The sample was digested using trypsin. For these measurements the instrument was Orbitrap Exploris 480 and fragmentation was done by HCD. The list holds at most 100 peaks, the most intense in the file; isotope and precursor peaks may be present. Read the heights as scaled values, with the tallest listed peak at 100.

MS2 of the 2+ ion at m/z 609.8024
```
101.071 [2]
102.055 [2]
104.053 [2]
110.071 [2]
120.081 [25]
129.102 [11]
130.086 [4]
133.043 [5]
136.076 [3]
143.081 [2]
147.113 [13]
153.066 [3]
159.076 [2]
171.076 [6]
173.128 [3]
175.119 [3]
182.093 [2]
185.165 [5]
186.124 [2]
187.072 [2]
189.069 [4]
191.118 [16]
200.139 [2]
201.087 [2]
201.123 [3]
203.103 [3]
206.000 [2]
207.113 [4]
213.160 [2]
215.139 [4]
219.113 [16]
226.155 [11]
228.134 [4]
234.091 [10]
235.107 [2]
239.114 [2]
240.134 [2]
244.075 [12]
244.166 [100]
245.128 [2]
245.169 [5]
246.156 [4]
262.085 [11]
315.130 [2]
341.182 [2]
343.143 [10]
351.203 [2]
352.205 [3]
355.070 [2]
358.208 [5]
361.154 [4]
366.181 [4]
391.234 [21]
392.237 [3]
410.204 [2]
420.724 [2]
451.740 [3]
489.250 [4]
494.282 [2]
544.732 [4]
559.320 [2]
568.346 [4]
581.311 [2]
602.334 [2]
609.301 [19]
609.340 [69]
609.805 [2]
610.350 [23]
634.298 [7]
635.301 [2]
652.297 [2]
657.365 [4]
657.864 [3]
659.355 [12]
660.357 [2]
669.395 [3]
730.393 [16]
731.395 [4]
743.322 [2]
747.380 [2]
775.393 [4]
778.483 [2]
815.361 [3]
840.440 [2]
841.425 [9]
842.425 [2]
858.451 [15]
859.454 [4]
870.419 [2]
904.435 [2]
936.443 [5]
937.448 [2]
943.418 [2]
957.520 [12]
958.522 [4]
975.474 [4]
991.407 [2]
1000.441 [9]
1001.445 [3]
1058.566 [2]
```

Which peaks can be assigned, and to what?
[(147.113, "y1+"), (244.166, "y2+"), (358.208, "y3+"), (489.250, "y4+"), (602.334, "y5+"), (659.355, "y6+"), (730.393, "y7+"), (858.451, "y8+"), (957.520, "y9+"), (1058.566, "y10+"), (262.085, "b2+"), (361.154, "b3+"), (129.102, "y1-H2O+"), (130.086, "y1-NH3+"), (226.155, "y2-H2O+"), (341.182, "y3-NH3+"), (841.425, "y8-NH3+"), (244.075, "b2-H2O+"), (343.143, "b3-H2O+"), (133.043, "a1+"), (234.091, "a2+"), (609.805, "prec++"), (173.128, "internal TV-CO"), (200.139, "internal VQ-CO"), (201.123, "internal TV"), (228.134, "internal VQ"), (101.071, "Imm-Q"), (104.053, "Imm-M"), (245.169, "y2+ isotope"), (660.357, "y6+ isotope"), (731.395, "y7+ isotope"), (842.425, "y8-NH3+ isotope"), (859.454, "y8+ isotope"), (958.522, "y9+ isotope")]

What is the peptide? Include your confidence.
C(+57.02)TVQAGLMNPK (prob. 99%)
Apparently also in the isolation window: AFGGAYDVM(+15.99)GSK, 2+, precursor 609.78. Ions: b2+ 219.113, y6+ 652.297, y7+ 815.361, y9+ 943.418, y10+ 1000.441